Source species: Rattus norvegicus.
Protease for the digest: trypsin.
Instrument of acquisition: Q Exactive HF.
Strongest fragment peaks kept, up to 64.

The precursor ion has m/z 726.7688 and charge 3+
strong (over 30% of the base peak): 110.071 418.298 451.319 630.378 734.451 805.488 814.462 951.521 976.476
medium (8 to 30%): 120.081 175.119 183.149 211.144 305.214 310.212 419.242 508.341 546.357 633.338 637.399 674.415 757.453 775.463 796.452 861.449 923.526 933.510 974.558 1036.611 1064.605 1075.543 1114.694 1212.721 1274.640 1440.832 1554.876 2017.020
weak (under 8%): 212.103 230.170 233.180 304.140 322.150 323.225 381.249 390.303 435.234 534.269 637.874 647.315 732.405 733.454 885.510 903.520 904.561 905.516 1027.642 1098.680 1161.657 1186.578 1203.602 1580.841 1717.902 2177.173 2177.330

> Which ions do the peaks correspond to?
H immonium = 110.071, int LP-CO = 183.149, int LP = 211.144, int PSH-H2O = 304.140, whole tag = 305.214, int PLV = 310.212, int PSH = 322.150, int PLVA = 381.249, a1 = 390.303, b1 = 418.298, int PSHL = 435.234, y1 = 451.319, b3 = 630.378, y2 = 637.399, b9++ = 637.874, int PDPSHL = 647.315, y9-NH3++ = 674.415, y3 = 734.451, b5-H2O = 796.452, y4 = 805.488, b5 = 814.462, y5 = 904.561, a6 = 923.526, b6-H2O = 933.510, b6 = 951.521, a7 = 1036.611, b7 = 1064.605, y7 = 1114.694, b8 = 1161.657

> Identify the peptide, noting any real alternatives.
(+304.21)-IPDPSHLPLVAPWK(+304.21)
Chance of being right: 99%